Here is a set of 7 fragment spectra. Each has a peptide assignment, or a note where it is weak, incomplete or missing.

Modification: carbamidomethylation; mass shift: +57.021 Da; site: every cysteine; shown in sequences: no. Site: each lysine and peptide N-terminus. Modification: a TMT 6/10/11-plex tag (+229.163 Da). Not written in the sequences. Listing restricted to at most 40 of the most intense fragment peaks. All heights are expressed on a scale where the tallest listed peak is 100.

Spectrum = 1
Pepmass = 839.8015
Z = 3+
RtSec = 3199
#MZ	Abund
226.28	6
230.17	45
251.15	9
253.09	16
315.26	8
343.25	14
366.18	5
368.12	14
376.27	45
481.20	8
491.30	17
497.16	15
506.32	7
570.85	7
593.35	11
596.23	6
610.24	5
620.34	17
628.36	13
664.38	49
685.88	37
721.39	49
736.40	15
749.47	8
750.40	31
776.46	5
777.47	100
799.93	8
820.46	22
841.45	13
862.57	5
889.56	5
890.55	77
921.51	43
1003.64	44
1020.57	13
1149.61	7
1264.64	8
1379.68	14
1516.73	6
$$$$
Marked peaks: no ion series assigned
Shortlist: not identified
Observed mass: 2516.383 Da

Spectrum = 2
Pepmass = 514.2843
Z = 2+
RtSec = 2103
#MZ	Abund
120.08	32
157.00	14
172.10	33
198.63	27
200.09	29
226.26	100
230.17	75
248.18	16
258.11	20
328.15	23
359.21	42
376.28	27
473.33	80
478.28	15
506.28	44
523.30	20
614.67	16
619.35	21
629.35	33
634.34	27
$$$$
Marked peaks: no ion series assigned
Shortlist: not identified
Observed mass: 1026.554 Da

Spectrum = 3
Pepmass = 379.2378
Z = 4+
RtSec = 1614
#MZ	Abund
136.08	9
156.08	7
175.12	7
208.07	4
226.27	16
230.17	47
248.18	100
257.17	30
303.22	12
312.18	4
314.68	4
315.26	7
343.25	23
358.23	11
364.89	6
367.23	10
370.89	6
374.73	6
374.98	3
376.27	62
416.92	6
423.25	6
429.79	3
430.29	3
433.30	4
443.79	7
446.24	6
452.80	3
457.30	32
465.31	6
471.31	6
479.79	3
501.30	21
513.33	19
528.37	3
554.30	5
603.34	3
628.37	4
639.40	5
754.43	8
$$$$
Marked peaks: 376.27 (y1); 513.33 (y2); 257.17 (y2^2); 628.37 (y3); 314.68 (y3^2); 443.79 (b4^2); 501.30 (b5^2); 374.73 (parent-H2O^4); 374.98 (parent-NH3^4); 230.17 (cleaved tag)
Shortlist:
  KLADDHK | 0.55
Observed mass: 1512.922 Da

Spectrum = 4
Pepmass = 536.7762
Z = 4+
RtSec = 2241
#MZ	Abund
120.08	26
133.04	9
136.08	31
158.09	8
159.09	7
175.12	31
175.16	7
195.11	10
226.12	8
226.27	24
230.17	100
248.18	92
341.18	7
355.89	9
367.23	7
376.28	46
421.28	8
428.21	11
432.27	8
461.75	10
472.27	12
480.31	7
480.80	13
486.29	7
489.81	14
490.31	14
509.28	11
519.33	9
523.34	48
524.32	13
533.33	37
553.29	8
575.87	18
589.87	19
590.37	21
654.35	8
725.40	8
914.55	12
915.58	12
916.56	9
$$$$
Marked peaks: no ion series assigned
Shortlist: unassigned
Observed mass: 2143.076 Da

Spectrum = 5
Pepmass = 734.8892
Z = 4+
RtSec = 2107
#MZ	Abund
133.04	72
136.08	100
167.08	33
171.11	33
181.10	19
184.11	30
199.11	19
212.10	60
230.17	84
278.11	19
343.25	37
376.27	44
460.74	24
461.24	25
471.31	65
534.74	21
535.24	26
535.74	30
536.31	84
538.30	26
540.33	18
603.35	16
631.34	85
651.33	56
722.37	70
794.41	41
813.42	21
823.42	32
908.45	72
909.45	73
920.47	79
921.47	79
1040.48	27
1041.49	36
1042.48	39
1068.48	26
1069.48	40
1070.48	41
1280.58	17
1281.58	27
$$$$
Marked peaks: no ion series assigned
Shortlist: unassigned
Observed mass: 2935.528 Da

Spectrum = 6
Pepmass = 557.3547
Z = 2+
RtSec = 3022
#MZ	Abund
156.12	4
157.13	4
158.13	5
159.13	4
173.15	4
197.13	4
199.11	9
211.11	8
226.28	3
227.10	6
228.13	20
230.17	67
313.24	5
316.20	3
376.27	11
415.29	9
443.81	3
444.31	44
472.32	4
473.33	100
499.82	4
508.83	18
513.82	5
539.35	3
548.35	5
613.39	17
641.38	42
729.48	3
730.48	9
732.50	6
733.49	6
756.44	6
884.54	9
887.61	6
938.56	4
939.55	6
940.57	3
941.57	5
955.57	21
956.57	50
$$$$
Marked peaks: no ion series assigned
Shortlist: unknown
Observed mass: 1112.695 Da

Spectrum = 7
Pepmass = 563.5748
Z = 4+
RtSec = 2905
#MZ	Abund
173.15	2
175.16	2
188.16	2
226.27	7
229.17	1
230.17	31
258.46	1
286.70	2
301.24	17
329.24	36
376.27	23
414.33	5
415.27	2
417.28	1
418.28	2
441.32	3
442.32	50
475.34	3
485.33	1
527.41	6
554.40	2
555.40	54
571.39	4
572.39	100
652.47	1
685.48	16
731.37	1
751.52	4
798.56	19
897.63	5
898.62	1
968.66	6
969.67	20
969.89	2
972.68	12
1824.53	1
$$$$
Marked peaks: no ion series assigned
Shortlist: unassigned
Observed mass: 2250.270 Da

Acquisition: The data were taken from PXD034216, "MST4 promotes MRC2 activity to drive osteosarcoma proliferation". This sample is of Homo sapiens origin. The sample: strain: SaOS-2; material: osteosarcoma cells; tmt mix: MST4 overexpression and empty vector control, three replicates each. Peptides were generated by digestion with trypsin. Spectra from Orbitrap Fusion, fragmentation method HCD.